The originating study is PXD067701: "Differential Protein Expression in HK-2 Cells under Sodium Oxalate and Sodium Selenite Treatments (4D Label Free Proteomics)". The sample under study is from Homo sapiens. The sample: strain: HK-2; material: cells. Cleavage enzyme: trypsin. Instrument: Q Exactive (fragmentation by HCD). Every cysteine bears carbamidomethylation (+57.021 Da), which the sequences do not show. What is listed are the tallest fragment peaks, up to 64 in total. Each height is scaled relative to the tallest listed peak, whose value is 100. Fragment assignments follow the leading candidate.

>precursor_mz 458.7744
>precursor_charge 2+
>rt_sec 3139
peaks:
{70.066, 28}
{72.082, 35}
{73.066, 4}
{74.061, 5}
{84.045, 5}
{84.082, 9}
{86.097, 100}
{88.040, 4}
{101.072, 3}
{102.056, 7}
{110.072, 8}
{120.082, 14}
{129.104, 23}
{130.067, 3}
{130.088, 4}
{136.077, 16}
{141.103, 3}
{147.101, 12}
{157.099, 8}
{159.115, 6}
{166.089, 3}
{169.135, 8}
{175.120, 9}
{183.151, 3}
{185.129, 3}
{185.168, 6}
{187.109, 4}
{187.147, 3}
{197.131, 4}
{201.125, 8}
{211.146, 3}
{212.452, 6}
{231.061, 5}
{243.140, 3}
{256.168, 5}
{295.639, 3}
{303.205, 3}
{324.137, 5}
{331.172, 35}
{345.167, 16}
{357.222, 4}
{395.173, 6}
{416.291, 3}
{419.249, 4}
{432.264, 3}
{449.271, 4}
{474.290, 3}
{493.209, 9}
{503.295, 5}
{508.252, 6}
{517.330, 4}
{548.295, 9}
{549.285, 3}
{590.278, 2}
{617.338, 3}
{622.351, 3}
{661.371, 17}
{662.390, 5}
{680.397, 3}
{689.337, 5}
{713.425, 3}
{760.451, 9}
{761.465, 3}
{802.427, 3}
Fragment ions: y1 +R 175.12; y3 +MI 419.25; y4 +E 548.30; y5 +L 661.37; y6 +V 760.45; b2 +GV 157.10; b3 +V 256.17; a2 129.10; Imm-V 72.08; Imm-E-H2O 84.05; Imm-L/I 86.10; Imm-E 102.06
Matches: {"GVVLEMIR": "50%"}